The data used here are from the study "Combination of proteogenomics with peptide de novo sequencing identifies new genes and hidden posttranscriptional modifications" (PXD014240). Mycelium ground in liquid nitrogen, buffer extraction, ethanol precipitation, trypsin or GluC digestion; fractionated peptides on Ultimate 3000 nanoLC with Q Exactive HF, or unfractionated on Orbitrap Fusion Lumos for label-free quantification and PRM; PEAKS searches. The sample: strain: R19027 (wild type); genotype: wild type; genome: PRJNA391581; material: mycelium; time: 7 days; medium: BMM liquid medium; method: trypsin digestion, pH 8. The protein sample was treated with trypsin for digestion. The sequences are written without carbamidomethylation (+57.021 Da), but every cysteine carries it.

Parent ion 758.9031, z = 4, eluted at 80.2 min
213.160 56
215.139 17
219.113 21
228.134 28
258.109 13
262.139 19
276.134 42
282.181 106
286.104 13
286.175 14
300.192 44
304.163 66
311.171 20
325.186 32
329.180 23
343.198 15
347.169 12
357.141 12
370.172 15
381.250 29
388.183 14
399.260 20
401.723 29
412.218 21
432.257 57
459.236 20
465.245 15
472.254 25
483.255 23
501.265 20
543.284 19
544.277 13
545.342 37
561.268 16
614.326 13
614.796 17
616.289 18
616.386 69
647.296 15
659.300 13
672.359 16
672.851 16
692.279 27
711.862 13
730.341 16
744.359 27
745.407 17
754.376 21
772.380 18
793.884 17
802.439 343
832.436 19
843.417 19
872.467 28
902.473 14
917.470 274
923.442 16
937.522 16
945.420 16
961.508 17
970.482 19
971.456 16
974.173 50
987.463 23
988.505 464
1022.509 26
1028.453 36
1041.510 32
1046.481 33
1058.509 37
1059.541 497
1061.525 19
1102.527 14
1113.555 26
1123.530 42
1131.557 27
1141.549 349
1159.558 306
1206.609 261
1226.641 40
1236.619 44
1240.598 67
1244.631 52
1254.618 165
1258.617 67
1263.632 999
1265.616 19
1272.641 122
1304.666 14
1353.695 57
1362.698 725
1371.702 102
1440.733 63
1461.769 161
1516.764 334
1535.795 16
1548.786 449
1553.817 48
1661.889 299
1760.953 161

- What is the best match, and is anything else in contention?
  IGGTTADQKDATIVLSVVGFAADGEALKER - confident

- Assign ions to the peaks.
  213.16 internal-IV
215.14 internal-TI
219.11 internal-FA
228.13 b3
258.11 internal-AAD
276.13 internal-GFA
282.18 internal-VLS-H2O
286.18 internal-ATI
300.19 internal-VLS
304.16 y2
311.17 b4-H2O
329.18 b4
343.20 internal-SVVG
347.17 internal-GFAA
399.26 internal-VLSV
401.72 y7(2+)
412.22 b5-H2O
432.26 y3
459.24 y8(2+)
483.26 b6-H2O
501.27 b6
545.34 y4
616.29 b7
672.85 y13-H2O(2+)
744.36 b8
802.44 y7
872.47 y17-NH3(2+)
917.47 y8
937.52 y18(2+)
970.48 y9-H2O
987.46 b10
988.51 y9
1058.51 b11
1059.54 y10
1131.56 a12
1141.55 b12-H2O
1159.56 b12
1206.61 y11
1244.63 b26(2+)
1254.62 b13-H2O
1263.63 y12
1272.64 b13
1353.70 b14-H2O
1362.70 y13
1371.70 b14
1461.77 y14
1548.79 y15
1553.82 b16-H2O
1661.89 y16
1760.95 y17

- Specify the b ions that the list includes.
  b3, b4, b6, b7, b8, b10, b11, b12, b13, b14 and b26.